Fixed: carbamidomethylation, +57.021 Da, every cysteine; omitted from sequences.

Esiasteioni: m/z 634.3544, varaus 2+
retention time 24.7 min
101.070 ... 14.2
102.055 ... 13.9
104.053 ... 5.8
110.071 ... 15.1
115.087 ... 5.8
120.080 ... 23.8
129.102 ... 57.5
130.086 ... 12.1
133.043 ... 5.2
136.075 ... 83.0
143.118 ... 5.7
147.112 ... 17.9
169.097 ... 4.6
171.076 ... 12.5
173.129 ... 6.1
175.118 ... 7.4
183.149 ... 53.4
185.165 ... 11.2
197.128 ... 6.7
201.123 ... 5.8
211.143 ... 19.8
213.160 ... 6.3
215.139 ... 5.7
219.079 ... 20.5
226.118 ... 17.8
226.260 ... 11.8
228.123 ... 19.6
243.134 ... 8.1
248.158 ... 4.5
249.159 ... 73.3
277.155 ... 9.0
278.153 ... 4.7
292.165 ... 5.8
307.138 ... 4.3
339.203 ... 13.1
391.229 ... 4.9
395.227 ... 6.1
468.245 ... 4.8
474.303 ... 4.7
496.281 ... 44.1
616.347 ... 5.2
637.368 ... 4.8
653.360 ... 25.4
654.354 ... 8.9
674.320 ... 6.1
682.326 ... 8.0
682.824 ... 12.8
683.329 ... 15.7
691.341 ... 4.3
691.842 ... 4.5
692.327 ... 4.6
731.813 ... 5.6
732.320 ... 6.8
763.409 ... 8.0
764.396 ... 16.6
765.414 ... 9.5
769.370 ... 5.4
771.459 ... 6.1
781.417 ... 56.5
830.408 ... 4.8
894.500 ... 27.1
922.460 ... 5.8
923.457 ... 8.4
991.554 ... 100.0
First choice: none found

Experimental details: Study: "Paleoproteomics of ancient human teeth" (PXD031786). Derived from Homo sapiens. Sample conditions: material: ancient tooth. The sample was digested using trypsin. MS used: Orbitrap Exploris 480.